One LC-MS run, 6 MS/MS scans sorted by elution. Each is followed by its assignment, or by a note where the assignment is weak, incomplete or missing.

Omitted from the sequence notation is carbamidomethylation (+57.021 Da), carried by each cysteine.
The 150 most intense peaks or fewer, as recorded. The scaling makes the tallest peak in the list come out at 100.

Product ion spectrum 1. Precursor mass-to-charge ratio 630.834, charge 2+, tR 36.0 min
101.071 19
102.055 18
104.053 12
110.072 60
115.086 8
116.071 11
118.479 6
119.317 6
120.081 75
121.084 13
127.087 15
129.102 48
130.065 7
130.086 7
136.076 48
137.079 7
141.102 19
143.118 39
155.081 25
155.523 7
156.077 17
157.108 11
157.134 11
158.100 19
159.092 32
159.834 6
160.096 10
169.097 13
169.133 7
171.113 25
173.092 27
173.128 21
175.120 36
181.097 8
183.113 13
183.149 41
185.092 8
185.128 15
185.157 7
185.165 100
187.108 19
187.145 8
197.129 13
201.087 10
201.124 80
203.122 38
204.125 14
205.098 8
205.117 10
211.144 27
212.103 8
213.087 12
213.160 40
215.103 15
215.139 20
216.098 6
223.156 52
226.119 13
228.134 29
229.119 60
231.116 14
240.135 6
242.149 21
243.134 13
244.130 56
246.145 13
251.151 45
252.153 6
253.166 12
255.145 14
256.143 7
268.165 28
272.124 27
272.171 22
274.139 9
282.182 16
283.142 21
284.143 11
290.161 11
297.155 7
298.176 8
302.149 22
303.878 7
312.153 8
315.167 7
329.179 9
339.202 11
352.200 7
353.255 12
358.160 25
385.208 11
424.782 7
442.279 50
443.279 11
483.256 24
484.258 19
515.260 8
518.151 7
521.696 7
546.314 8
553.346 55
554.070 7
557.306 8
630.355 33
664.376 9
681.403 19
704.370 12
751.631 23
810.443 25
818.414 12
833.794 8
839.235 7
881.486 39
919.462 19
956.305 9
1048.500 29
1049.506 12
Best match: IVETNFDLRPG
Certainty: 0.80
Also possible: another sequence or form - 0.20
Ion assignments:
102.055 → imm E
120.081 → imm F
121.084 → imm F isotope
155.081 → y2-H2O
173.092 → y2
185.165 → a2
213.160 → b2
442.279 → y4
443.279 → y4 isotope
557.306 → y5
704.370 → b6
818.414 → y7
919.462 → y8
1048.500 → y9
1049.506 → y9 isotope

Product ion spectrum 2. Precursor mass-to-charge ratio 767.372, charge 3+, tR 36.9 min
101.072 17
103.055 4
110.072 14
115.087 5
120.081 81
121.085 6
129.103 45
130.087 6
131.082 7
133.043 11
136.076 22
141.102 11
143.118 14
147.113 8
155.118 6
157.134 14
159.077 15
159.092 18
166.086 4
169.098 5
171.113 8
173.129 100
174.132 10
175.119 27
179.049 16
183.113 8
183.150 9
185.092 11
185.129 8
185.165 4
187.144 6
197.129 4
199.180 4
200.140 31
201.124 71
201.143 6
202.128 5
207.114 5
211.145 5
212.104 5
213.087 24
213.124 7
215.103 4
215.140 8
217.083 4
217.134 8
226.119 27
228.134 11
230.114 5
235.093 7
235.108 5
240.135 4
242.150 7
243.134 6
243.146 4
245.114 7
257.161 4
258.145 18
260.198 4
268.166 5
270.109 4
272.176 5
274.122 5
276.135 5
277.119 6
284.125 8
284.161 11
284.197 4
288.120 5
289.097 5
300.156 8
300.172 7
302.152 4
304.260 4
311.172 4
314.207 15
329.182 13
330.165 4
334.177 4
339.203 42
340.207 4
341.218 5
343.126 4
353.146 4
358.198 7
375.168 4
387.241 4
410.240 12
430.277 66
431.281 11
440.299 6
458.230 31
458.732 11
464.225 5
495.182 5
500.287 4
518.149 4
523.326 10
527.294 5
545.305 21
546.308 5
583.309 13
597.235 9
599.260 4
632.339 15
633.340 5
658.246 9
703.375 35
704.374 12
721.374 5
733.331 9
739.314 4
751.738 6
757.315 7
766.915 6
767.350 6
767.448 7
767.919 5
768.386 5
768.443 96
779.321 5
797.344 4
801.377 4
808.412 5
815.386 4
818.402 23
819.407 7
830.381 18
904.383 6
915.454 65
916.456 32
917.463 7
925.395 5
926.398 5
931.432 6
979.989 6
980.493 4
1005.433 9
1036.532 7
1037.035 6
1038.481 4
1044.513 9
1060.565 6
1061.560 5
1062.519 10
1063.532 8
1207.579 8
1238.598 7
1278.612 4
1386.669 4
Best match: TVIWGNHSNTQFPDASN(+0.98)GVVR
Certainty: 0.99
PTMs: deamidation on N17 | Chemical formula: C100H150N30O33 | Share of listed intensity explained: 49% | Bonds covered: 13 of 20
Ion assignments:
101.072 → imm Q
110.072 → imm H
120.081 → imm F
121.085 → imm F isotope
131.082 → internal-AS-CO
159.077 → internal-AS
159.092 → imm W
173.129 → a2
174.132 → a2 isotope
175.119 → y1
183.113 → b2-H2O
185.092 → internal-PD-CO
201.124 → b2
202.128 → b2 isotope
212.104 → internal-TQ-H2O
213.087 → internal-PD
230.114 → internal-TQ
257.161 → y2-NH3
272.176 → internal-IW-CO
276.135 → internal-QF
284.125 → internal-PDA
300.172 → internal-IW
314.207 → b3
430.277 → y4
431.281 → y4 isotope
458.230 → y9++
458.732 → y9++ isotope
500.287 → b4
545.305 → y5
546.308 → y5 isotope
632.339 → y6
633.340 → y6 isotope
703.375 → y7
704.374 → y7 isotope
801.377 → y8-NH3
808.412 → b7
815.386 → y15++
818.402 → y8
819.407 → y8 isotope
915.454 → y9
916.456 → y9 isotope
917.463 → y9 2nd isotope
1044.513 → y10-H2O
1062.519 → y10
1063.532 → y10 isotope
1238.598 → b11

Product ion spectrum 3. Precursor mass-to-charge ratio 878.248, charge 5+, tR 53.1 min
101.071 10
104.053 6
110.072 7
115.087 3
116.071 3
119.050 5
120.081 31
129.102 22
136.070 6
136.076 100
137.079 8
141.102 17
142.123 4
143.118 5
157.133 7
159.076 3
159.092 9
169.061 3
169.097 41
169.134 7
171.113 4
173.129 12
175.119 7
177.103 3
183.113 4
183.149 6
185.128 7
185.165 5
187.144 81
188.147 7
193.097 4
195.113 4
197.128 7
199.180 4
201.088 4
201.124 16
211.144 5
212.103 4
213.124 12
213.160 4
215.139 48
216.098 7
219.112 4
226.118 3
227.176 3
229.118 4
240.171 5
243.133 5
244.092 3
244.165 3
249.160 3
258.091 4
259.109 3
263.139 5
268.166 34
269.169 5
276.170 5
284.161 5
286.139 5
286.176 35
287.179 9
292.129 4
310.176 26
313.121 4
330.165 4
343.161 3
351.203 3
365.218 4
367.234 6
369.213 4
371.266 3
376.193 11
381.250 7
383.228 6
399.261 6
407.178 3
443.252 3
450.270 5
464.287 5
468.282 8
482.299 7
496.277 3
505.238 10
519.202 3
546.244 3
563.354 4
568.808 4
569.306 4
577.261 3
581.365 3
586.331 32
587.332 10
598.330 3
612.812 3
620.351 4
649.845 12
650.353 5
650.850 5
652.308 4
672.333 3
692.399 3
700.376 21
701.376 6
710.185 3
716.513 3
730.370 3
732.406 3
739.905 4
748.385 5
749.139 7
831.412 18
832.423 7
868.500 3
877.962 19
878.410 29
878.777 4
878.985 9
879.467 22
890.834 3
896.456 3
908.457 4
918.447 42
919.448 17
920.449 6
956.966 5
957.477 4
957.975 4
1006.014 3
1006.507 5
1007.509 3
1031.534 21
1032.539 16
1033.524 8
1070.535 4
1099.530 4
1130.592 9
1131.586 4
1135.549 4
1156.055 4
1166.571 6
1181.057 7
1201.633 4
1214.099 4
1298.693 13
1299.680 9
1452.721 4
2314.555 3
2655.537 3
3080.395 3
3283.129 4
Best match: TIALTVEPCIKEQGCDLEAKPVSVVEGYPAVLSMNPLSNR via the M+2 peak
Certainty: 0.65
Also possible: TIALTVEPCIKEQ(+0.98)GCDLEAKPVSVVEGYPAVLSMNPLSNR via the M+1 peak - 0.25
A deamidated peptide is hard to tell from a heavier isotope of the unmodified one.
Ion assignments (best match):
101.071 → imm Q
104.053 → imm M
136.076 → imm Y
137.079 → imm Y isotope
141.102 → internal-PA-CO
143.118 → internal-AV-CO
157.133 → internal-IA-CO
169.097 → internal-PA
171.113 → internal-AV
173.129 → internal-TV-CO
175.119 → y1
183.113 → internal-TV-H2O
183.149 → internal-PL-CO
185.128 → internal-IA
185.165 → internal-VL-CO
187.144 → a2
188.147 → a2 isotope
197.128 → b2-H2O
201.088 → internal-EA
201.124 → internal-TV
211.144 → internal-PL
212.103 → internal-NP
213.160 → internal-VL
215.139 → b2
229.118 → internal-VE
243.133 → internal-LE
258.091 → internal-PC
268.166 → b3-H2O
269.169 → b3-H2O isotope
284.161 → internal-PVS
286.139 → internal-VEG
286.176 → b3
287.179 → b3 isotope
330.165 → internal-TVE
371.266 → a4
376.193 → y3
381.250 → b4-H2O
383.228 → internal-PVSV
399.261 → b4
443.252 → internal-LTVE
468.282 → internal-PAVLS
482.299 → b5-H2O
581.365 → b6-H2O
586.331 → y5
587.332 → y5 isotope
649.845 → y12++
700.376 → y6
701.376 → y6 isotope
831.412 → y7
832.423 → y7 isotope
918.447 → y8
919.448 → y8 isotope
920.449 → y8 2nd isotope
1031.534 → y9
1032.539 → y9 isotope
1130.592 → y10
1131.586 → y10 isotope
1201.633 → y11
1298.693 → y12

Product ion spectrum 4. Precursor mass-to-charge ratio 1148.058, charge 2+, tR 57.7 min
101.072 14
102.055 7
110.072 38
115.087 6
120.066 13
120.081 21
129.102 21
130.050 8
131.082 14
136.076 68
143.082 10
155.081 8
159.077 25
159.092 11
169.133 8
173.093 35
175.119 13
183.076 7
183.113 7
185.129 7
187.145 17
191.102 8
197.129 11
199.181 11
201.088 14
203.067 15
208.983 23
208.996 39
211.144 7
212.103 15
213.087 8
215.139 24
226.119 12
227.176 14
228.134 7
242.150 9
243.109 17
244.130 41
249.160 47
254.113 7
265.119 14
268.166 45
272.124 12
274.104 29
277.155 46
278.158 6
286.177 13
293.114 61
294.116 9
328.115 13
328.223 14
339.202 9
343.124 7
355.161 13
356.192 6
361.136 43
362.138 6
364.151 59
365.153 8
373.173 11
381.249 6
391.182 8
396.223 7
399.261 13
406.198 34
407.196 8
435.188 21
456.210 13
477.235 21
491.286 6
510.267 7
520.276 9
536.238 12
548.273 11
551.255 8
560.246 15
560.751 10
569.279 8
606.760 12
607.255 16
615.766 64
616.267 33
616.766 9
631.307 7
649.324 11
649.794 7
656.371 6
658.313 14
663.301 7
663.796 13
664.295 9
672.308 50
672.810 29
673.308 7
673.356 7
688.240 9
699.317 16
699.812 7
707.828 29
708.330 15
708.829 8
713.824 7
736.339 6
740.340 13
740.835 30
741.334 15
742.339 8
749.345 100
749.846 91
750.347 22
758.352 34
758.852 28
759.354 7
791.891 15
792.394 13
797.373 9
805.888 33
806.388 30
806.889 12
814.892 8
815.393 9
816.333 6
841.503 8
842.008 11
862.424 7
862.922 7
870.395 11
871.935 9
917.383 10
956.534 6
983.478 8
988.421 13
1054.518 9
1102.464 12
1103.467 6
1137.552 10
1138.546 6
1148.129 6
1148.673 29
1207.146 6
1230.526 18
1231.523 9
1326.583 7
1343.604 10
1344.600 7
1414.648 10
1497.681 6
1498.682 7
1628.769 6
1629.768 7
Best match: SADSPDDKTANQLATILYEAAT
Certainty: 0.99
PTMs: none | Chemical formula: C97H155N25O39 | Share of listed intensity explained: 75% | Bonds covered: 16 of 21
Ion assignments:
101.072 → imm Q
102.055 → y1-H2O
115.087 → internal-AA-CO
120.066 → y1
131.082 → a2
136.076 → imm Y
143.082 → internal-AA
159.077 → b2
173.093 → y2-H2O
183.076 → internal-EA-H2O
185.129 → internal-LA
187.145 → internal-TI-CO
191.102 → y2
197.129 → internal-TI-H2O
199.181 → internal-IL-CO
201.088 → internal-EA
203.067 → internal-DS
213.087 → internal-PD
215.139 → internal-TI
227.176 → internal-IL
242.150 → internal-QL
243.109 → internal-NQ
244.130 → y3-H2O
249.160 → internal-LY-CO
254.113 → internal-EAA-H2O
265.119 → internal-YE-CO
268.166 → internal-LAT-H2O
272.124 → internal-EAA
274.104 → b3
277.155 → internal-LY
278.158 → internal-LY isotope
286.177 → internal-LAT
293.114 → internal-YE
294.116 → internal-YE isotope
328.115 → internal-PDD
328.223 → internal-TIL
343.124 → b4-H2O
356.192 → internal-NQL
361.136 → b4
362.138 → b4 isotope
364.151 → internal-YEA
365.153 → internal-YEA isotope
373.173 → y4-H2O
391.182 → y4
399.261 → internal-LATI
406.198 → internal-LYE
435.188 → internal-YEAA
456.210 → internal-PDDK
477.235 → internal-LYEA
491.286 → internal-TILY
536.238 → y5-H2O
606.760 → b12-H2O++
607.255 → b12-NH3++
615.766 → b12++
616.267 → b12++ isotope
616.766 → b12++ 2nd isotope
649.324 → y6-H2O
663.301 → b13-H2O++
663.796 → b13-NH3++
664.295 → b13-NH3++ isotope
672.308 → b13++
672.810 → b13++ isotope
673.308 → b13++ 2nd isotope
688.240 → b7
699.317 → b14-NH3++
699.812 → b14-NH3++ isotope
707.828 → b14++
708.330 → b14++ isotope
708.829 → b14++ 2nd isotope
749.345 → b15-H2O++
749.846 → b15-H2O++ isotope
750.347 → b15-H2O++ 2nd isotope
758.352 → b15++
758.852 → b15++ isotope
759.354 → b15++ 2nd isotope
805.888 → b16-H2O++
806.388 → b16-H2O++ isotope
806.889 → b16-H2O++ 2nd isotope
814.892 → b16++
815.393 → b16++ isotope
816.333 → b8
862.424 → b17-H2O++
862.922 → b17-H2O++ isotope
917.383 → b9
988.421 → b10
1102.464 → b11
1103.467 → b11 isotope
1230.526 → b12
1231.523 → b12 isotope
1326.583 → b13-NH3
1343.604 → b13
1344.600 → b13 isotope
1414.648 → b14
1497.681 → b15-H2O
1498.682 → b15-H2O isotope
1628.769 → b16
1629.768 → b16 isotope

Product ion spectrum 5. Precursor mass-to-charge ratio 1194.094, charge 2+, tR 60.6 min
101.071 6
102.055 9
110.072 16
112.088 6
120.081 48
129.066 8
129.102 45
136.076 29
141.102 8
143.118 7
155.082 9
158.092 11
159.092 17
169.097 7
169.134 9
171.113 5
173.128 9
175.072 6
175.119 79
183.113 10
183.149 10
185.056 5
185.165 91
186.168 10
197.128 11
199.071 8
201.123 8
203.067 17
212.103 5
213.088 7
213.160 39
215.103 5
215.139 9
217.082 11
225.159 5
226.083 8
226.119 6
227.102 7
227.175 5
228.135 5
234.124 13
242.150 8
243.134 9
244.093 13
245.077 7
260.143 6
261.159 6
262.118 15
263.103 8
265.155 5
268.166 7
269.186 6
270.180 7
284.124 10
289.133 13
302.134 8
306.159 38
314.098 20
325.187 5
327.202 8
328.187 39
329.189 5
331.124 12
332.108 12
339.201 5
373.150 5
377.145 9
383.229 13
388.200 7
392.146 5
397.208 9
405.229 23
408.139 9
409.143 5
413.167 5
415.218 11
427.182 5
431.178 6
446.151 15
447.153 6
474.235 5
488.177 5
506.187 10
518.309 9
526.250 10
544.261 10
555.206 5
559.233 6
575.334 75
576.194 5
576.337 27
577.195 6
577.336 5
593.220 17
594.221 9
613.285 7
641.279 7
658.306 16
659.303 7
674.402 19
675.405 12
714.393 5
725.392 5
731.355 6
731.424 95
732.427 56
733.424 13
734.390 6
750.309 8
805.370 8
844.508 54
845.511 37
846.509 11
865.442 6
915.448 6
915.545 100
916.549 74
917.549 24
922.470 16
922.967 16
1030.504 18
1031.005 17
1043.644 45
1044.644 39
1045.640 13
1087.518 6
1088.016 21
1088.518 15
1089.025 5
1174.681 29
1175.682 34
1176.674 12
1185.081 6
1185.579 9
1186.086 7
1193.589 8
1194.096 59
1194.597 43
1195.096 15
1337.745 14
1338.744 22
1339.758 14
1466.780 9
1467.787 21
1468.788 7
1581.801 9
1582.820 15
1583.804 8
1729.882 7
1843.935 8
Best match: LVDSENFDEYMKALGVGLVMR via the M+1 peak
Certainty: 0.99
PTMs: none | Chemical formula: C105H168N26O33S2 | Share of listed intensity explained: 79% | Bonds covered: 19 of 20
Ion assignments:
102.055 → imm E
112.088 → imm R-NH3
120.081 → imm F
136.076 → imm Y
143.118 → internal-LG-CO
158.092 → y1-NH3
171.113 → internal-LG
175.072 → internal-DS-CO
175.119 → y1
185.056 → internal-DS-H2O
185.165 → a2
186.168 → a2 isotope
199.071 → internal-SE-H2O
203.067 → internal-DS
213.160 → b2
215.103 → internal-VD
217.082 → internal-SE
226.083 → internal-EN-H2O
234.124 → internal-NF-CO
242.150 → internal-ALG
244.093 → internal-EN
245.077 → internal-DE
260.143 → internal-MK
262.118 → internal-NF
263.103 → internal-FD
270.180 → internal-LGV
284.124 → internal-VDS-H2O
289.133 → y2-NH3
302.134 → internal-VDS
306.159 → y2
314.098 → internal-DSE-H2O
327.202 → internal-LGVG
328.187 → b3
329.189 → b3 isotope
331.124 → internal-SEN
332.108 → internal-DSE
377.145 → internal-NFD
388.200 → y3-NH3
392.146 → internal-FDE
397.208 → b4-H2O
405.229 → y3
408.139 → internal-DEY
409.143 → internal-DEY isotope
415.218 → b4
431.178 → internal-VDSE
446.151 → internal-DSEN
447.153 → internal-DSEN isotope
506.187 → internal-ENFD
518.309 → y4
526.250 → b5-H2O
544.261 → b5
555.206 → internal-FDEY
575.334 → y5
576.337 → y5 isotope
577.336 → y5 2nd isotope
641.279 → b6-NH3
658.306 → b6
674.402 → y6
675.405 → y6 isotope
714.393 → y7-NH3
731.424 → y7
732.427 → y7 isotope
733.424 → y7 2nd isotope
805.370 → b7
844.508 → y8
845.511 → y8 isotope
846.509 → y8 2nd isotope
915.545 → y9
916.549 → y9 isotope
917.549 → y9 2nd isotope
1043.644 → y10
1044.644 → y10 isotope
1045.640 → y10 2nd isotope
1087.518 → y19++
1088.016 → y19++ isotope
1088.518 → y19++ 2nd isotope
1089.025 → y19++ 3rd isotope
1174.681 → y11
1175.682 → y11 isotope
1185.081 → parent-NH3++
1185.579 → parent-NH3++ isotope
1186.086 → parent-NH3++ 2nd isotope
1193.589 → parent++
1194.096 → parent++ isotope
1194.597 → parent++ 2nd isotope
1195.096 → parent++ 3rd isotope
1337.745 → y12
1338.744 → y12 isotope
1339.758 → y12 2nd isotope
1466.780 → y13
1467.787 → y13 isotope
1468.788 → y13 2nd isotope
1581.801 → y14

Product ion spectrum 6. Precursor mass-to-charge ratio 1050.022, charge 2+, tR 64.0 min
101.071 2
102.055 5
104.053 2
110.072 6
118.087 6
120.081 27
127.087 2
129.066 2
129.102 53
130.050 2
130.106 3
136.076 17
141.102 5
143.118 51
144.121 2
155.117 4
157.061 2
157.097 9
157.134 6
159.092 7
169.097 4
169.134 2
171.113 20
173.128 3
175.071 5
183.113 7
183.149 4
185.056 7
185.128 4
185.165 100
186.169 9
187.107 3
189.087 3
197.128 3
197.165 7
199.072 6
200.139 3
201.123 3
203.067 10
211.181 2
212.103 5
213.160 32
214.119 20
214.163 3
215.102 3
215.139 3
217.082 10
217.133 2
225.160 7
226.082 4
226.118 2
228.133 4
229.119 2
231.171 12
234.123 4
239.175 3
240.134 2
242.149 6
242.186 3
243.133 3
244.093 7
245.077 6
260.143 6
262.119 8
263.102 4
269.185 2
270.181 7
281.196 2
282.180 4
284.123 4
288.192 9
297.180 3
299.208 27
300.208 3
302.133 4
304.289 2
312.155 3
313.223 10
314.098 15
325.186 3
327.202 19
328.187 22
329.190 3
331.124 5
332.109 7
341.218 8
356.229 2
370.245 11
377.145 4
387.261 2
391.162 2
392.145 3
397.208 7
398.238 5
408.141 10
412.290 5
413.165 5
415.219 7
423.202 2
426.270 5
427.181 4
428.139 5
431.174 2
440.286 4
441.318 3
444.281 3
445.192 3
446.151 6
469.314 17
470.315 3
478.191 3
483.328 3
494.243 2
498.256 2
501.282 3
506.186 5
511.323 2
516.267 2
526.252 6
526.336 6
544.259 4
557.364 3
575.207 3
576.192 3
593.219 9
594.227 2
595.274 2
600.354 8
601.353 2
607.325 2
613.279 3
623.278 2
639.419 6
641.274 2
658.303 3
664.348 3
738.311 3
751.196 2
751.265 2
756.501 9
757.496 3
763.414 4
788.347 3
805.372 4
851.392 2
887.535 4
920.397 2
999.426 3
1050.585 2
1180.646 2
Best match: LVDSENFDEYMKALGVGLV
Certainty: 0.99
PTMs: none | Chemical formula: C94H147N21O31S | Share of listed intensity explained: 46% | Bonds covered: 15 of 18
Ion assignments:
102.055 → imm E
104.053 → imm M
118.087 → y1
120.081 → imm F
136.076 → imm Y
185.165 → a2
186.169 → a2 isotope
213.160 → b2
214.119 → internal-GVG
214.163 → b2 isotope
231.171 → y2
242.149 → internal-ALG
270.181 → y3-H2O
284.123 → internal-VDS-H2O
288.192 → y3
302.133 → internal-VDS
313.223 → internal-KAL
314.098 → internal-DSE-H2O
327.202 → internal-LGVG
328.187 → b3
329.190 → b3 isotope
331.124 → internal-SEN
332.109 → internal-DSE
341.218 → internal-ALGV
370.245 → internal-KALG
377.145 → internal-NFD
387.261 → y4
391.162 → internal-ENF
392.145 → internal-FDE
397.208 → b4-H2O
408.141 → internal-DEY
415.219 → b4
431.174 → internal-VDSE
444.281 → y5
446.151 → internal-DSEN
478.191 → internal-SENF
494.243 → internal-YMKA
506.186 → internal-ENFD
516.267 → a5
526.252 → b5-H2O
544.259 → b5
557.364 → y6
641.274 → b6-NH3
658.303 → b6
756.501 → y8
788.347 → b7-NH3
805.372 → b7
887.535 → y9
920.397 → b8

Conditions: In terms of species, the sample is from Macrostomum lignano. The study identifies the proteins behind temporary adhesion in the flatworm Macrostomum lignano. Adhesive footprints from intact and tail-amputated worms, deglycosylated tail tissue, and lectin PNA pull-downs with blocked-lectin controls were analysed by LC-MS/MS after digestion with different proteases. Conditions of this sample: strain: DV1. Digestion of the proteins employed trypsin. Tandem mass spectra were obtained on Q Exactive by means of HCD fragmentation.